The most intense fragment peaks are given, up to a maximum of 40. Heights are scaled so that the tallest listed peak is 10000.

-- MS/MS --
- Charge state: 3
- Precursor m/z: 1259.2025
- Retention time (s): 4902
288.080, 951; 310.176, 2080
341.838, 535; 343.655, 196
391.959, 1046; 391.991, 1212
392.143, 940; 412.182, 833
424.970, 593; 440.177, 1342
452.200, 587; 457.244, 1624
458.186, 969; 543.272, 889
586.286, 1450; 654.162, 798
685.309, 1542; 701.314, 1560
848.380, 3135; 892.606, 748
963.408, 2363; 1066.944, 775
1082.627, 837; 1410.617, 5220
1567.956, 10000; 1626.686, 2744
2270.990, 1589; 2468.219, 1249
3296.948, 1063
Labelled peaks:
internal-GDD 288.08
y2 310.18
internal-FDE 392.14
b5-H2O 440.18
y3 457.24
b5 458.19
y4 586.29
y5 701.31
y6 848.38
y7 963.41
b19-NH3++ 1066.94
y12 1410.62
y14 1626.69
Shortlist:
- GLGDDLTEEEIDDM(ox)IRDTDTDGSGFVDFDEFYK [highly likely, 90%]
PTMs: oxidation on M14 | Calculated monoisotopic mass: 3774.5891 Da | Precursor mass error: -0.9 ppm | Cleavages seen: 9 of 32 | Neutral mass: 3774.586 Da | Order not fixed by the main ion series: G1-D5, L6-D19, T20-D21, G22-V26, Y32-K33

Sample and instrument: Species sampled: Schistosoma mansoni. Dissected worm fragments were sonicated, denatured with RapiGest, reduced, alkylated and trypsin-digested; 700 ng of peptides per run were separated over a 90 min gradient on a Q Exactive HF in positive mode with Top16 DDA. Sample details: material: esophageal fragment of adult worm; time: adult, 45 days after mouse infection. The proteins had been digested by trypsin. Which instrument? Q Exactive HF.